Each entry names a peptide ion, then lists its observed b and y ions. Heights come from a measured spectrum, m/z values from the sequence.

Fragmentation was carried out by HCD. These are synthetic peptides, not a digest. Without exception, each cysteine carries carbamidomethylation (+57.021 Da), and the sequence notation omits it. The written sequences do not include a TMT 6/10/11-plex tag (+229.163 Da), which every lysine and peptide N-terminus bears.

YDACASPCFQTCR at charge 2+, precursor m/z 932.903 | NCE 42
175.119(41%) "y_1"
335.150(15%) "y_2"
393.234(30%) "b_1"
436.197(8%) "y_3"
508.260(100%) "b_2"
564.256(7%) "y_4"
579.298(27%) "b_3"
711.324(32%) "y_5"
739.328(38%) "b_4"
810.365(26%) "b_5"
871.355(3%) "y_6"
897.397(27%) "b_6"
968.408(13%) "y_7"
1055.440(5%) "y_8"
1126.477(9%) "y_9"
1154.481(3%) "b_8"
1286.507(2%) "y_10"
1357.545(14%) "y_11"
1472.572(3%) "y_12"

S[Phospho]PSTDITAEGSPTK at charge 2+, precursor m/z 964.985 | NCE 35
376.276(64%) "y_1"
397.169(85%) "b_1"
477.323(6%) "y_2"
574.376(100%) "y_3"
661.408(20%) "y_4"
718.430(52%) "y_5"
797.328(17%) "b_5"
847.472(22%) "y_6"
910.412(5%) "b_6"
918.509(26%) "y_7"
1019.557(26%) "y_8"
1132.641(24%) "y_9"
1247.668(7%) "y_10"
1348.716(6%) "y_11"
1532.801(21%) "y_13"

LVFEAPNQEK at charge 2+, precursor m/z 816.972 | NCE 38
343.254(100%) "b_1"
376.276(42%) "y_1"
422.740(2%) "y_5 2+"
442.323(61%) "b_2"
505.318(14%) "y_2"
589.391(20%) "b_3"
633.377(9%) "y_3"
718.434(42%) "b_4"
747.420(5%) "y_4"
789.471(23%) "b_5"
844.473(43%) "y_5"
915.510(16%) "y_6"
1000.567(2%) "b_7"
1044.552(6%) "y_7"
1128.625(2%) "b_8"
1191.621(10%) "y_8"
1257.668(2%) "b_9"
1290.689(5%) "y_9"

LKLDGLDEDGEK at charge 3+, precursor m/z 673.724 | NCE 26
343.254(3%) "b_1"
350.760(4%) "b_2 2+"
376.276(9%) "y_1"
407.302(5%) "b_3 2+"
464.815(100%) "b_4 2+"
493.326(5%) "b_5 2+"
549.868(9%) "b_6 2+"
562.340(34%) "y_3"
607.381(59%) "b_7 2+"
671.903(17%) "b_8 2+"
677.367(10%) "y_4"
729.416(53%) "b_9 2+"
757.927(3%) "b_10 2+"
806.409(24%) "y_5"
822.448(9%) "b_11 2+"
838.959(7%) "y_11 2+"
921.436(6%) "y_6"
928.623(3%) "b_4"
1091.542(40%) "y_8"
1098.729(1%) "b_6"
1206.569(2%) "y_9"

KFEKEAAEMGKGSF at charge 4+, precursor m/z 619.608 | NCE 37
104.051(7%) "imm(M)"
166.086(42%) "y_1"
253.118(11%) "y_2"
294.218(21%) "b_1 2+"
432.273(17%) "b_3 2+"
450.618(45%) "b_5 3+"
474.297(36%) "b_6 3+"
497.976(43%) "b_7 3+"
540.990(100%) "b_8 3+"
584.670(24%) "b_9 3+"
587.428(5%) "b_1"
667.398(21%) "y_4"
675.423(14%) "b_5 2+"
710.942(17%) "b_6 2+"
722.764(11%) "b_11 3+"
724.419(91%) "y_5"
741.771(5%) "b_12 3+"
746.461(13%) "b_7 2+"
806.942(10%) "y_11 2+"
810.982(39%) "b_8 2+"
855.460(38%) "y_6"
876.502(11%) "b_9 2+"
905.013(9%) "b_10 2+"
944.998(8%) "y_13 2+"
984.502(14%) "y_7"
1055.539(15%) "y_8"
1126.576(12%) "y_9"